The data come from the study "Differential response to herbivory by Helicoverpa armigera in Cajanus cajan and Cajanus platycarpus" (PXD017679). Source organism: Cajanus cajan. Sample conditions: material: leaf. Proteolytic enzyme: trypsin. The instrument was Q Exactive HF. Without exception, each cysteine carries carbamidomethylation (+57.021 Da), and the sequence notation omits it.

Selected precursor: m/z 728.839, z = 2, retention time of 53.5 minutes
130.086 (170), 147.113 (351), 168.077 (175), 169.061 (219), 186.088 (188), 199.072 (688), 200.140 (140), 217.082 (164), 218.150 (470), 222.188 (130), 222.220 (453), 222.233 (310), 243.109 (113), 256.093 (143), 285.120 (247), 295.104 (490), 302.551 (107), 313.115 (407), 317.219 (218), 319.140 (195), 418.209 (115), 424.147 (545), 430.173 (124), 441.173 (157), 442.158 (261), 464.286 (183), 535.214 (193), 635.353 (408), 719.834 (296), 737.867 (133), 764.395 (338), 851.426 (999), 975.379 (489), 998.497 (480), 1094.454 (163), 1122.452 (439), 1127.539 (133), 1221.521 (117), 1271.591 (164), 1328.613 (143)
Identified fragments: y1+ 147.113; y2+ 218.150; y3+ 317.219; y4+ 464.286; y6+ 635.353; y7+ 764.395; y8+ 851.426; y9+ 998.497; y10+ 1127.539; y12+ 1271.591; y13+ 1328.613; b2+ 186.088; b3+ 243.109; y1-NH3+ 130.086; y2-H2O+ 200.140; b2-H2O+ 168.077; b2-NH3+ 169.061; b4-NH3+ 313.115; b5-H2O+ 441.173; b5-NH3+ 442.158; b10-H2O+ 975.379; b11-H2O+ 1122.452; b12-H2O+ 1221.521; precursor-H2O++ 719.834; SE-H2O internal 199.072; SE internal 217.082; GNF internal 319.140; GNFV internal 418.209
Leading candidate: QGGSEFSEGNFVAK, very high
Modified residues: none
Molecular formula: C63H93N17O23
Calculated monoisotopic mass: 1455.6630 Da
Backbone bonds with an ion: 12 of 13
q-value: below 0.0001
Source protein: Nitrogen regulatory protein P-II (KK1_011022, A0A151TXH9)
Position in protein: 116-129
Precursor neutral mass: 1455.663 Da